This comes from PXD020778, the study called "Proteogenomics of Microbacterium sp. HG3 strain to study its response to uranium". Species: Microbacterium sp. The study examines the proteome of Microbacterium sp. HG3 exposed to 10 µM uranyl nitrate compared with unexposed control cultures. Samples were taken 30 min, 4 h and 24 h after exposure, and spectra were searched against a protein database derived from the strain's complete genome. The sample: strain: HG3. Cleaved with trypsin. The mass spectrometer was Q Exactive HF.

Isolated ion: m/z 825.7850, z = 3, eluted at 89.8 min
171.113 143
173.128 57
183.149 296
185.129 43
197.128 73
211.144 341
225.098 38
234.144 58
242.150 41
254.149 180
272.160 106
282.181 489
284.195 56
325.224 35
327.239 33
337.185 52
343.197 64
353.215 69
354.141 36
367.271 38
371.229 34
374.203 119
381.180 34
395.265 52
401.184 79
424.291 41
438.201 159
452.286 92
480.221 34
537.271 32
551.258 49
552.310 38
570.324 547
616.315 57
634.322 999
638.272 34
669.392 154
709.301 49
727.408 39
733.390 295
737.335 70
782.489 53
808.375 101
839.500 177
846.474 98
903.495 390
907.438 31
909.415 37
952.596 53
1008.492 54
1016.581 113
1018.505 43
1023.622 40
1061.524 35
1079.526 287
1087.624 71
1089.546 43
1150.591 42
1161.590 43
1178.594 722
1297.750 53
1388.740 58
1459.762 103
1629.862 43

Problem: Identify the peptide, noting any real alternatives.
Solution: VATVAWANHEVPLALGIVPVGM(+15.99)SK
Match confidence: 0.99

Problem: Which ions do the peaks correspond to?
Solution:
y6	634.322
b11	1178.594
y6-64	570.324
int(PLA)	282.181
y9	903.495
int(PL)	211.144
int(PL-28)	183.149
y7	733.390
b10	1079.526
b3-18	254.149
y9-64	839.500
y4	438.201
y7-64	669.392
b2	171.113
y4-64	374.203
y10	1016.581
b3	272.160
b14	1459.762
y8	846.474
int(PLALG)	452.286
int(PVGM(+15.99))	401.184
int(VP)	197.128
y11	1087.624
b4-18	353.215
int(ATVA)	343.197
y2	234.144
b13	1388.740
y6-18	616.315
int(LGI)	284.195
y13	1297.750
int(PLAL)	395.265
b16	1629.862
int(LA)	185.129
a11	1150.591
int(ALG)	242.150
y11-64	1023.622
b10-18	1061.524
b4	371.229
int(NHEV)	480.221
y3	381.180
y5	537.271

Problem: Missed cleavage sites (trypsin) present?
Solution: No site was missed.